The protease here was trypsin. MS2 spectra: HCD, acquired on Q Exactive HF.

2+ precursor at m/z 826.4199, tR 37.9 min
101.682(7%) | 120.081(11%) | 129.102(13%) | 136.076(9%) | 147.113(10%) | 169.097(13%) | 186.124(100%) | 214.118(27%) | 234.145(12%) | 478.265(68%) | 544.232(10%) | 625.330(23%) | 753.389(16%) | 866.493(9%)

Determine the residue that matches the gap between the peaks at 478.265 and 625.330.
Delta = 147.065; match: phenylalanine (F) (residue mass 147.068).

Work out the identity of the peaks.
120.081: imm. F | 129.102: y(1)-H2O | 147.113: y(1) | 186.124: a(2) | 214.118: b(2) | 234.145: y(2) | 478.265: y(4) | 544.232: b(5) | 625.330: y(5) | 753.389: y(6)

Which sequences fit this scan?
NVNDTLEIQFPFSK [near certain, 99%]

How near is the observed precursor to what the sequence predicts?
Since the calculated m/z is 826.4199, the error works out to -0.1 ppm.

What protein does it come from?
FAD-binding FR-type domain-containing protein (H312_01100, A0A059F356), residues 79 to 92.

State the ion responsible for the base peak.
The signal at m/z 186.124 corresponds to a(2), namely the first 2 residues (NV), charge 1+, minus CO.

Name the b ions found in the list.
b2 and b5.